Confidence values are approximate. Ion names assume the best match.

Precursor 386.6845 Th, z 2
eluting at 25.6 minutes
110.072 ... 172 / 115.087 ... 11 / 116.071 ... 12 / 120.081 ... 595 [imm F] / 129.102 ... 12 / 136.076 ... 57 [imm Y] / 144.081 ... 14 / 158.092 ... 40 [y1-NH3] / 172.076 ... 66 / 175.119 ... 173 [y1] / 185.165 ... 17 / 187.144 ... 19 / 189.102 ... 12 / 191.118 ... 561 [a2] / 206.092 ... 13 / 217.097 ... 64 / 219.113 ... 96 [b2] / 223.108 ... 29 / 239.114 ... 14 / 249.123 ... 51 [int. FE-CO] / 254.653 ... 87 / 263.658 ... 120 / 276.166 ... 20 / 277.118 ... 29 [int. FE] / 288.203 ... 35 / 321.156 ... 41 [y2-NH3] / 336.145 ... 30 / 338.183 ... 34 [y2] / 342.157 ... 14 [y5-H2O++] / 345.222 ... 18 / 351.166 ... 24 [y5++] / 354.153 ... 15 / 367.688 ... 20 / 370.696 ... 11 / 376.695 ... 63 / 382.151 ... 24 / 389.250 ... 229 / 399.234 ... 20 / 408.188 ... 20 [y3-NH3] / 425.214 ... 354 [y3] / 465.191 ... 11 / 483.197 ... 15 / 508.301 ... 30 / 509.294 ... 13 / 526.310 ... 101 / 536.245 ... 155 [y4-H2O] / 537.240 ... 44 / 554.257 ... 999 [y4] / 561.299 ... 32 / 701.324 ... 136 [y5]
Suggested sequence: AFESYR
Match confidence: 0.99
Modifications: none | Chemical formula: C35H49N9O11 | Matched intensity: 71% | Backbone bonds with an ion: 5 of 5

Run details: The sample was prepared from Homo sapiens. Protease for the digest: trypsin. Fragmentation: HCD.